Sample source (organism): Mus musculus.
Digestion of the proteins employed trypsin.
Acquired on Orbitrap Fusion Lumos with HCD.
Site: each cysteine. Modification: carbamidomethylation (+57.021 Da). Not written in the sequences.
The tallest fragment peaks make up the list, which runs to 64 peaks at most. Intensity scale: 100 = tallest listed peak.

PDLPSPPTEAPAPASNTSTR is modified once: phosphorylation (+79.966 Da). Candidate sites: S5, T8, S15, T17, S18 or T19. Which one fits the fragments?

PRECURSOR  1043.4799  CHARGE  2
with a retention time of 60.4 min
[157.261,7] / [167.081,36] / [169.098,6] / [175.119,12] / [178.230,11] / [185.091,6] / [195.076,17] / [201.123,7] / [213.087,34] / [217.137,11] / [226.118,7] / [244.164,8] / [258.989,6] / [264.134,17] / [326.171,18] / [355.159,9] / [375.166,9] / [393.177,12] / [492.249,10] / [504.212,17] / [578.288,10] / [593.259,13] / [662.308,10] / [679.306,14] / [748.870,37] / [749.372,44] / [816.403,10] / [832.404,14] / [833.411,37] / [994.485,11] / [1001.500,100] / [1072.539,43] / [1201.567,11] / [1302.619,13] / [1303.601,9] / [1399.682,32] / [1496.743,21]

Answer: S5 (PDLPS[Phospho]PPTEAPAPASNTSTR). A fit to y15^2+ at 748.870, y14 at 1399.682 and y15 at 1496.743 is obtained with S5 and not with T8. Localization to S5 is in line with y8 at 833.411, y10 at 1001.500 and y11 at 1072.539; localization to S15 is not. Putting the modification on S5 matches y8 at 833.411, y10 at 1001.500 and y11 at 1072.539; putting it on T17 does not.

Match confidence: 0.99
Fragment ions:
169.098  internal AP
175.119  y1
185.091  a2
195.076  b2-H2O
213.087  b2
326.171  b3
492.249  b5-H3PO4
578.288  y5
748.870  y15^2+
749.372  y15^2+ iso1
833.411  y8
994.485  precursor-H3PO4^2+
1001.500  y10
1072.539  y11
1302.619  y13
1399.682  y14
1496.743  y15